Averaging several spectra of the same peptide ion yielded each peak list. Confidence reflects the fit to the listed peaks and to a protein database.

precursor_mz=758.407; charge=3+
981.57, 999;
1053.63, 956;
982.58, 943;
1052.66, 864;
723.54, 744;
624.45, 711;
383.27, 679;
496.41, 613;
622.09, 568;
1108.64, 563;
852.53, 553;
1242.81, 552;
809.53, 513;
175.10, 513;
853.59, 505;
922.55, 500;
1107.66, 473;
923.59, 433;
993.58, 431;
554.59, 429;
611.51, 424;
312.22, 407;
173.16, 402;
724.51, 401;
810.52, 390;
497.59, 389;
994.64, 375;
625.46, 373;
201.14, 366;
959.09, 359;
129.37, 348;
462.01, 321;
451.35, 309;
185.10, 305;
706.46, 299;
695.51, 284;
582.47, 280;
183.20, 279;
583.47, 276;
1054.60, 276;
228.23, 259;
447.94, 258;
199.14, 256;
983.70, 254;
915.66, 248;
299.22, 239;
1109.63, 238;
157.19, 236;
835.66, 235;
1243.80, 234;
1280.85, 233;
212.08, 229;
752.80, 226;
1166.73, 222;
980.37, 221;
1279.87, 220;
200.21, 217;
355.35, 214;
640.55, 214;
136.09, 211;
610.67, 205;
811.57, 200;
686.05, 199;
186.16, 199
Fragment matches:
981.57 y8
1052.66 y9
723.54 y6
624.45 y5
383.27 y3
496.41 y4
1108.64 b10
852.53 y7
175.10 y1
611.51 b11^2
312.22 y2
173.16 a2
724.51 y6 13C
625.46 y5 13C
201.14 b2
451.35 b4
706.46 y6-NH3
695.51 b6
582.47 b5
183.20 b2-H2O
1109.63 b10 13C
157.19 y1-H2O
752.80 p-H2O^3
1279.87 y11
640.55 y11^2
Best hit: SILHMLN(deam)LANLAEEVQIAHR - about even, 45% / SILHMLNLAN(deam)LAEEVQIAHR - less likely, 30% / SILHMLNLANLAEEVQ(deam)IAHR - less likely, 20%
Same sequence; the site is what is uncertain.

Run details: The sample under study is from Zea mays. Tandem mass spectra were obtained by HCD. Fragment m/z values are accurate only to about 0.5.